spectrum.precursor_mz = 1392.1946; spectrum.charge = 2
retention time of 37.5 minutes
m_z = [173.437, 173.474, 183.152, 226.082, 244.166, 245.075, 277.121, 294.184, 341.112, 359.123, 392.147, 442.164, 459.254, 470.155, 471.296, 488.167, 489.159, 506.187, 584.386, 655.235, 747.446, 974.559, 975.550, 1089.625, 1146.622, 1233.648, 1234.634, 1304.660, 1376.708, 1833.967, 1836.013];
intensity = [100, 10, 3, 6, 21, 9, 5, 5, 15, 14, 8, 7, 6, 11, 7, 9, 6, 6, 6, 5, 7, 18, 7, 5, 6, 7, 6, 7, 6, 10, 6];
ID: ENDEFITTPITFAASGN[+0.9840]GGLYLGGIPK
ID confidence: 85%
Also possible: something unlisted (15%)
PTMs: deamidation on N17 | Formula: C126H191N29O42 | Theoretical neutral mass: 2782.3701 Da | Precursor error: +1.6 ppm | Protein: UDP-4-keto-6-deoxy-N-acetylglucosamine 4-aminotransferase (pseC, D5RFF7) | Species: Fusobacterium nucleatum | Measured neutral mass: 2782.375 Da | Residues the ladder does not order: E1-D3, F5-T8, P9-A13, G16-N17, G18-L20, G23-I25, P26-K27
Peak assignments:
  226.082 b2-H2O
  244.166 y2
  277.121 internal-EF
  341.112 b3-H2O
  359.123 b3
  392.147 internal-DEF
  470.155 b4-H2O
  471.296 y5
  488.167 b4
  584.386 y6
  747.446 y7
  974.559 y10
  1146.622 y12
  1233.648 y13
  1304.660 y14
  1833.967 y19

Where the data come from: Organism(s): Fusobacterium nucleatum subsp. nucleatum ATCC 23726. Sample conditions: strain: ATCC 23726. Protease for the digest: trypsin. Setup: Orbitrap Fusion, HCD.